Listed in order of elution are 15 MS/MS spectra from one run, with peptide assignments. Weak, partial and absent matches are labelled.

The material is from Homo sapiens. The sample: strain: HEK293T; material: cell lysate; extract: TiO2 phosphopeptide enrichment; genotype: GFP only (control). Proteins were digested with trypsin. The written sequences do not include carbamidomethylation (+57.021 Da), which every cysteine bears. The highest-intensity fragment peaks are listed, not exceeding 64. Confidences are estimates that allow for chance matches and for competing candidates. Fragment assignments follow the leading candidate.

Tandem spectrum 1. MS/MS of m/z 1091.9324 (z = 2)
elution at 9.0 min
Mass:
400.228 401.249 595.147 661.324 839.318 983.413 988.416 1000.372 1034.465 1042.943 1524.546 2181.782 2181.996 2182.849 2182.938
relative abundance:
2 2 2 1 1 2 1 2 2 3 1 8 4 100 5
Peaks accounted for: y4 = 400.228, y7 = 661.324, precursor-H3PO4²⁺ = 1042.943, precursor = 2182.849
Possible peptides:
1. SSGNSSSSGSGSGSTS(+79.97)AGSSSPGAR - long shot, 10%
2. SSGNSSSSGSGSGS(+79.97)TSAGSSSPGAR - long shot, 10%
3. SSGNSSSSGSGS(+79.97)GSTSAGSSSPGAR - long shot, 5%
4. SSGNSSSSGS(+79.97)GSGSTSAGSSSPGAR - long shot, 5%

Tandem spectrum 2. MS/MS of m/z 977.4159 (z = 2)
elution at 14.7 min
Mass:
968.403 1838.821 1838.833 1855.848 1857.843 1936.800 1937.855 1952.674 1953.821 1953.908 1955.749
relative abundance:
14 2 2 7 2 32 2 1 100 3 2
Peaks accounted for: precursor-H2O²⁺ = 968.403, precursor = 1953.821
Possible peptides:
1. QAREESEES(+79.97)EAEPVQR - long shot, 30%
2. QAREES(+79.97)EESEAEPVQR - long shot, 25%

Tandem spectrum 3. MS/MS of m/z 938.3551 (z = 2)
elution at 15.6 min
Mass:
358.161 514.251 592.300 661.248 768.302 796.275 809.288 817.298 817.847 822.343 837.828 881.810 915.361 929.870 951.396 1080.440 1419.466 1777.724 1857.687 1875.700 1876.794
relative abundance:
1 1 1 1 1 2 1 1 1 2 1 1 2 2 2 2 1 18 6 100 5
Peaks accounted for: y10 = 822.343, y11 = 951.396, y12 = 1080.440, b7 = 796.275, y16-NH3²⁺ = 768.302, precursor = 1875.700
Possible peptides:
1. (-17.03)-QDPGDNWEEGGGGGGGM(+15.99)EK - toss-up, 60%

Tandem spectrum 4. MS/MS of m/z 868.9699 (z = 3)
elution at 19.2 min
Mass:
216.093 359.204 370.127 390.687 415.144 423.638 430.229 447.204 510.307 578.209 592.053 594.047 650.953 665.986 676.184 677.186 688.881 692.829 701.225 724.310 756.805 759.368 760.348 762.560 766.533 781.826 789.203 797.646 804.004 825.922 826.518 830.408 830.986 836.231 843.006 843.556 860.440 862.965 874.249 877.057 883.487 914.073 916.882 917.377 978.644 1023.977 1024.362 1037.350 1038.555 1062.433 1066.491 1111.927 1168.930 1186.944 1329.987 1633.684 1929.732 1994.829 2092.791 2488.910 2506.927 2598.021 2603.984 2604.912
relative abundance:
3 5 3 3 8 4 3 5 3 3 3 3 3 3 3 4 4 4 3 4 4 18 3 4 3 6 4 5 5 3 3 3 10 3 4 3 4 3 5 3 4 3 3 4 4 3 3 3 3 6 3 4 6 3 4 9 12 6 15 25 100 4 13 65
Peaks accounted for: y3 = 359.204, y12²⁺ = 724.310, y13²⁺ = 781.826, y14 = 1633.684, y16 = 1929.732, y17 = 2092.791, y19²⁺ = 1168.930, b5 = 676.184, y17-H3PO4 = 1994.829, y18-H3PO4²⁺ = 1062.433, b4-H3PO4 = 415.144, b5-H3PO4 = 578.209, b7-H3PO4 = 874.249, precursor-H2O³⁺ = 862.965, precursor = 2604.912
Possible peptides:
1. S(+79.97)TDEYS(+79.97)EADEEEEEEEGKPSR - likely, 80%
2. ST(+79.97)DEYS(+79.97)EADEEEEEEEGKPSR - long shot, 10%

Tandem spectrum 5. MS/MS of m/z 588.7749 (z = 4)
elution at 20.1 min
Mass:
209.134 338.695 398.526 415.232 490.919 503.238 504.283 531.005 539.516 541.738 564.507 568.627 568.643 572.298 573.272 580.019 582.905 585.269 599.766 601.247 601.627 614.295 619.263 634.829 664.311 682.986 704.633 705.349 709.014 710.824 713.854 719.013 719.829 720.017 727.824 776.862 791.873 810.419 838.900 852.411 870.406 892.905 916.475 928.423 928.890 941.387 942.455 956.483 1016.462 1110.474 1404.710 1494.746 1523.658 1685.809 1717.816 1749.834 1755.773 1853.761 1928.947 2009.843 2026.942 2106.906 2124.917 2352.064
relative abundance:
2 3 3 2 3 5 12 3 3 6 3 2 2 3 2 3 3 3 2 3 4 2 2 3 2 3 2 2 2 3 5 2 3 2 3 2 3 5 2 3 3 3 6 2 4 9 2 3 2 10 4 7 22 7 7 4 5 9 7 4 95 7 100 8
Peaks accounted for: y4 = 504.283, y8 = 928.423, y15 = 1717.816, y15³⁺ = 573.272, y18 = 2124.917, y15-H3PO4²⁺ = 810.419, y16-NH3²⁺ = 941.387, y17-H2O = 2009.843, y18-H3PO4 = 2026.942, y18-H2O = 2106.906
Possible peptides:
1. VKPET(+79.97)PPRQSHSGSIS(+79.97)PYPK - toss-up, 50%

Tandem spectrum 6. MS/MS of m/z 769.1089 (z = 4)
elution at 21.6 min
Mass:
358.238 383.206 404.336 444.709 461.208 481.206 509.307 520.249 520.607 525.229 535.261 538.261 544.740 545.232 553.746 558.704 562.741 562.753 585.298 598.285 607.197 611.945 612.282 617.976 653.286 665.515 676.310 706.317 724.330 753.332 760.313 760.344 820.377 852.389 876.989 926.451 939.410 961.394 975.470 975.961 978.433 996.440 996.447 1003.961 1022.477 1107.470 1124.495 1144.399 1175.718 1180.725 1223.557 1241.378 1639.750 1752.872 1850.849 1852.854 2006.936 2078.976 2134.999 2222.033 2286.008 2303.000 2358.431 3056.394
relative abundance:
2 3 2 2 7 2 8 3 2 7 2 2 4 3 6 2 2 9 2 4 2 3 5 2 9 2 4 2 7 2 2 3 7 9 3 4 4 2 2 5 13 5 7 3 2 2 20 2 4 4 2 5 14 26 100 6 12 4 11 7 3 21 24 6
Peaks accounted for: y5 = 509.307, y6 = 676.310, y15 = 1639.750, y15²⁺ = 820.377, y17 = 1850.849, y18²⁺ = 975.470, y19 = 2006.936, y19²⁺ = 1003.961, y21 = 2134.999, y22 = 2222.033, b5 = 538.261, b6 = 653.286, b7 = 724.330, b8 = 852.389, b9 = 939.410, b10 = 996.440, b12 = 1124.495, b12²⁺ = 562.753, b13 = 1223.557, b13²⁺ = 612.282, y11-H3PO4²⁺ = 585.298, y17-H3PO4 = 1752.872, b5-H2O = 520.249, b7-H2O = 706.317, b9-H2O²⁺ = 461.208, b10-H2O = 978.433, b11-H2O²⁺ = 525.229, b12-NH3 = 1107.470, b12-H2O²⁺ = 553.746, b22-H3PO4²⁺ = 1022.477
Possible peptides:
1. EHASIDAQSGAGVPNPSTSAS(+79.97)PKKS(+79.97)PPPAK - likely, 75%
2. EHASIDAQSGAGVPNPSTS(+79.97)ASPKKS(+79.97)PPPAK - long shot, 5%
3. EHASIDAQSGAGVPNPS(+79.97)TSASPKKS(+79.97)PPPAK - long shot, 5%

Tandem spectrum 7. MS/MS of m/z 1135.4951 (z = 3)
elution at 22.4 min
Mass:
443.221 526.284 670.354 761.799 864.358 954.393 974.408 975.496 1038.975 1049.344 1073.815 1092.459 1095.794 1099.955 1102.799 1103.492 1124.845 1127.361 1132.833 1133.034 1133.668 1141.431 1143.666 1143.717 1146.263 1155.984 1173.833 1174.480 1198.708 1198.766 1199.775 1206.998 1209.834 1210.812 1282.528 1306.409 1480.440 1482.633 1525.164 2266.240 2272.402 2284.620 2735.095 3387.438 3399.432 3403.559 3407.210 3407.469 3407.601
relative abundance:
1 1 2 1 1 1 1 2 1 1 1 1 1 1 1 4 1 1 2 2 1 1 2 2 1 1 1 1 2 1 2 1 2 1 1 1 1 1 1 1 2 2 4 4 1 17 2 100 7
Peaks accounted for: y13²⁺ = 761.799, y21²⁺ = 1099.955, y26²⁺ = 1282.528, y28 = 2735.095, y31²⁺ = 1525.164, b5 = 443.221, b7 = 670.354
Possible peptides:
1. NAVASVQNGPGGGPSSSSIGSASKSDES(+79.97)STEETDK - long shot, 10%
2. NAVASVQNGPGGGPSSSSIGSASKSDESS(+79.97)TEETDK - long shot, 10%
3. NAVASVQNGPGGGPSSSSIGSAS(+79.97)KSDESSTEETDK - long shot, 10%
4. NAVASVQNGPGGGPSSSSIGSASKS(+79.97)DESSTEETDK - long shot, 10%

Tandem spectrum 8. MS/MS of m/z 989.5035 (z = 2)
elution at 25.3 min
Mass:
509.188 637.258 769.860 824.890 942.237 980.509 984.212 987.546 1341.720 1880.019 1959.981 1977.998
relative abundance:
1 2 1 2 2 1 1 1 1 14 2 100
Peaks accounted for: y5 = 637.258, b9 = 987.546, b12 = 1341.720, y13-H2O²⁺ = 769.860, precursor-H2O²⁺ = 980.509, precursor = 1977.998
Possible peptides:
1. VPKPEPIPEPKEPS(+79.97)PEK - toss-up, 60%

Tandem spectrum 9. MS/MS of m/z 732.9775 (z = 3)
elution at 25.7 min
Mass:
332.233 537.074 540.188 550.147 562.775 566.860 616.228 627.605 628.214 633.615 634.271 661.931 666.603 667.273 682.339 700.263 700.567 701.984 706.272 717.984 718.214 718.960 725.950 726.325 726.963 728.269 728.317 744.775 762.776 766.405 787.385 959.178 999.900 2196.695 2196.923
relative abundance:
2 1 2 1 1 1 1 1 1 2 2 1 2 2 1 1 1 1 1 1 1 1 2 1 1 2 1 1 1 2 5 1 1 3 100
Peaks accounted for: y6 = 787.385, precursor-H2O³⁺ = 726.963, precursor = 2196.923
Possible peptides:
1. LSHS(+79.97)DEKPFECPICNQR - long shot, 30%
2. LS(+79.97)HSDEKPFECPICNQR - long shot, 30%

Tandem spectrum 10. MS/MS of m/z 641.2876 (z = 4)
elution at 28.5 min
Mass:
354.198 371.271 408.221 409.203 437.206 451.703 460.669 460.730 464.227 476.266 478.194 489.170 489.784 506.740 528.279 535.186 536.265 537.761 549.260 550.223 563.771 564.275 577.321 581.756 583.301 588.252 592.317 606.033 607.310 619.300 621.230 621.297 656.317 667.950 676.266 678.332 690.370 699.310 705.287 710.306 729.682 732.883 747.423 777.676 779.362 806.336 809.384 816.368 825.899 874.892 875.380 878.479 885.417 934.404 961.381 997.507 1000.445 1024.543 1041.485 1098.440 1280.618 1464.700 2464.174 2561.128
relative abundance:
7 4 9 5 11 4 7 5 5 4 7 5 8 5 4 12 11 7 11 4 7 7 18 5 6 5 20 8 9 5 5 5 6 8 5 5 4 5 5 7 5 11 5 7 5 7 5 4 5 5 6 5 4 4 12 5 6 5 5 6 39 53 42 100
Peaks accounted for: y4 = 476.266, y6 = 678.332, y10²⁺ = 563.771, y14 = 1464.700, b7 = 961.381, b8 = 1098.440, y9-NH3²⁺ = 506.740, b16-NH3²⁺ = 934.404, y10²⁺ 13C = 564.275
Possible peptides:
1. RTSY(+79.97)EPFHPGPSPVDHDSLESK - toss-up, 55%

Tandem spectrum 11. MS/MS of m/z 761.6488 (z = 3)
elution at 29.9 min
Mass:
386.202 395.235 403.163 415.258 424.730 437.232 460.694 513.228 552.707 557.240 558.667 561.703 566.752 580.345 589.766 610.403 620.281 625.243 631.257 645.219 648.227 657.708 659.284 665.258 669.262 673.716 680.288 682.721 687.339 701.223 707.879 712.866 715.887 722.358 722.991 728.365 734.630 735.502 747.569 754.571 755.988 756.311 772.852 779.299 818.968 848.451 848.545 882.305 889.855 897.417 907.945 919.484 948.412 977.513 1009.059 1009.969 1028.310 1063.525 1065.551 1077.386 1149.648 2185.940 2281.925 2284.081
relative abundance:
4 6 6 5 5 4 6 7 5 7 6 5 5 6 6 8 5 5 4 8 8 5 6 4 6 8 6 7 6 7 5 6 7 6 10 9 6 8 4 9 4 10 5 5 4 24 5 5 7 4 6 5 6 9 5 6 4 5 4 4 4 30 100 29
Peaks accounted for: y3 = 395.235, y7 = 848.451, y7²⁺ = 424.730, y8 = 919.484, y10 = 1063.525, b13²⁺ = 682.721, y14-H3PO4²⁺ = 687.339, b10-NH3²⁺ = 558.667, b11-H3PO4²⁺ = 561.703, b12-H2O²⁺ = 645.219, b13-H2O²⁺ = 673.716, b14-H3PO4²⁺ = 669.262
Possible peptides:
1. S(+79.97)KSQDADS(+79.97)PGSSGAPENLTFK - toss-up, 40%
2. SKS(+79.97)QDADS(+79.97)PGSSGAPENLTFK - long shot, 30%
3. SKSQDADS(+79.97)PGS(+79.97)SGAPENLTFK - long shot, 5%
4. S(+79.97)KSQDADSPGS(+79.97)SGAPENLTFK - long shot, 5%

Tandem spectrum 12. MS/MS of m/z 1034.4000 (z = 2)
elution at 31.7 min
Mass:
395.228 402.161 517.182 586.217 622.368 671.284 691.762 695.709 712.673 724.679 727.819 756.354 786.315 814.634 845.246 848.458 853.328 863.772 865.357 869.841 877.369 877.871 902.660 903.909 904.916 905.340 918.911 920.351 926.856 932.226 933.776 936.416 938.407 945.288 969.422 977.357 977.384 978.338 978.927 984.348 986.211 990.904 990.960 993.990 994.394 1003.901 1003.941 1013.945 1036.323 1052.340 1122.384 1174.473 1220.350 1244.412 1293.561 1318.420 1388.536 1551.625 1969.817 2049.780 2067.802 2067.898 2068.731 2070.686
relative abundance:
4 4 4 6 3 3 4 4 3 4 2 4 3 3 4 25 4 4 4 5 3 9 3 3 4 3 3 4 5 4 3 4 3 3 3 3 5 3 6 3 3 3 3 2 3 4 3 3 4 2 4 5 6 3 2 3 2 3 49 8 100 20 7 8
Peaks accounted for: y3 = 395.228, y5 = 622.368, y7 = 848.458, y14 = 1551.625, y17²⁺ = 926.856, y18²⁺ = 990.904, b4 = 402.161, b5 = 517.182, b12 = 1220.350, y17-H3PO4²⁺ = 877.871, b6-H3PO4 = 586.217, b12-H3PO4 = 1122.384, precursor = 2067.802
Possible peptides:
1. SQDADS(+79.97)PGSS(+79.97)GAPENLTFK - toss-up, 50%
2. SQDADS(+79.97)PGS(+79.97)SGAPENLTFK - long shot, 30%
3. SQDADSPGS(+79.97)S(+79.97)GAPENLTFK - long shot, 5%

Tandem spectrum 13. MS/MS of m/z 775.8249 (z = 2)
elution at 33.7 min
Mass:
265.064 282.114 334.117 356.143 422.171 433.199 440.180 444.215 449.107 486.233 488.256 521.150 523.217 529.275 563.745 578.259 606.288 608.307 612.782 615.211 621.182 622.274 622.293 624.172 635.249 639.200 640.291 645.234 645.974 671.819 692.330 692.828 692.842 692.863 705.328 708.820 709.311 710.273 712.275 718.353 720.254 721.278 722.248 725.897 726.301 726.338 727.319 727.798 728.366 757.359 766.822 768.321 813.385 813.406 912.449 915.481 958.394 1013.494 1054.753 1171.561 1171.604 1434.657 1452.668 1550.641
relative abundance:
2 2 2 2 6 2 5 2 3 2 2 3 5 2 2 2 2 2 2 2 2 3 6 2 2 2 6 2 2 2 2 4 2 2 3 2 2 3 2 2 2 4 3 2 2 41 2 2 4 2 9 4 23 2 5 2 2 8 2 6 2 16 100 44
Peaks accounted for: y6 = 726.338, y7 = 813.385, y8 = 912.449, y9 = 1013.494, y11 = 1171.561, y13²⁺ = 692.330, b6 = 639.200, y4-H2O = 488.256, y6-NH3 = 709.311, b4-H2O = 449.107, b5-H3PO4 = 440.180, b6-H2O = 621.182, b7-H3PO4 = 640.291, b7-H2O = 720.254, b8-H3PO4 = 727.319, precursor-H2O²⁺ = 766.822, precursor = 1550.641, internal YDIM = 523.217
Possible peptides:
1. S(+79.97)PDSATVSGYDIMK - very likely, 90%
Elemental formula: C62H100N15O27PS
Precursor error: -1.2 ppm
Explained intensity: 43%

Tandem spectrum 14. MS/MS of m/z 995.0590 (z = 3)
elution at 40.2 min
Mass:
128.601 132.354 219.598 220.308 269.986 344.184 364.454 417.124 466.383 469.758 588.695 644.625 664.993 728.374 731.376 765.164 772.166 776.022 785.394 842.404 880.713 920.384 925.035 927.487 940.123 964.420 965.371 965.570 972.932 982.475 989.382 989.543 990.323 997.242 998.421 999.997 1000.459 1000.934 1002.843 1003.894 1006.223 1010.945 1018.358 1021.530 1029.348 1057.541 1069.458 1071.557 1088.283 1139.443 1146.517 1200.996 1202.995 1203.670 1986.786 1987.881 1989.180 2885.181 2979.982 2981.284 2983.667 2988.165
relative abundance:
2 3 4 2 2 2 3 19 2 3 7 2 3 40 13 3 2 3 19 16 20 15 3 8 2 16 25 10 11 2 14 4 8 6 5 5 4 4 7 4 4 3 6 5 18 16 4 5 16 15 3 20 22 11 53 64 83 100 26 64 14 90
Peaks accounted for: y6 = 731.376, y8 = 927.487, y14²⁺ = 842.404, b4 = 417.124, b8 = 1018.358, precursor-NH3³⁺ = 989.382
Possible peptides:
1. DDDAY(+79.97)KTEDS(+79.97)DDIHFEPVVQMPEK - long shot, 30%
2. DDDAY(+79.97)KT(+79.97)EDSDDIHFEPVVQMPEK - long shot, 20%
3. DDDAYKT(+79.97)EDS(+79.97)DDIHFEPVVQMPEK - long shot, 10%

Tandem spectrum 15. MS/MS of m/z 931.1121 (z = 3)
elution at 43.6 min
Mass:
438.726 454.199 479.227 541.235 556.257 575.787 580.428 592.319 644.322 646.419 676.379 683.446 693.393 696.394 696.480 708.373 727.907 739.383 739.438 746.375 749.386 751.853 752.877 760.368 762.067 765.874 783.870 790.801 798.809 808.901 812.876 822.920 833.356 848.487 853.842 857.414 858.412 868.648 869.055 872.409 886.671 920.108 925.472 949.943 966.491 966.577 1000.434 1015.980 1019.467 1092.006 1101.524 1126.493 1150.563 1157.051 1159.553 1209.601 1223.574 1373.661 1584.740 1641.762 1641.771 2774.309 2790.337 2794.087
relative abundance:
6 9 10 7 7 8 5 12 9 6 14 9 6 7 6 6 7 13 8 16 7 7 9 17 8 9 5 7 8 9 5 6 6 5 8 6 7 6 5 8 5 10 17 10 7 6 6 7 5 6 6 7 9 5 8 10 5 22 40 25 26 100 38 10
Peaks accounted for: y4 = 479.227, y5 = 592.319, y6 = 739.383, y9 = 1101.524, y12 = 1373.661, y14 = 1584.740, y15 = 1641.771, b7 = 676.379, b12 = 1150.563, b12²⁺ = 575.787, b16²⁺ = 760.368, b23²⁺ = 1157.051, y14-H2O²⁺ = 783.870, y15-NH3²⁺ = 812.876, b9-H2O²⁺ = 438.726, b14-NH3²⁺ = 644.322, b16-NH3²⁺ = 751.853, b22-NH3²⁺ = 1092.006
Possible peptides:
1. HTGPGILSMANAGPNTNGSQFFICTAK - very likely, 90%
Elemental formula: C120H187N35O38S2
Precursor error: -2.6 ppm
Explained intensity: 31%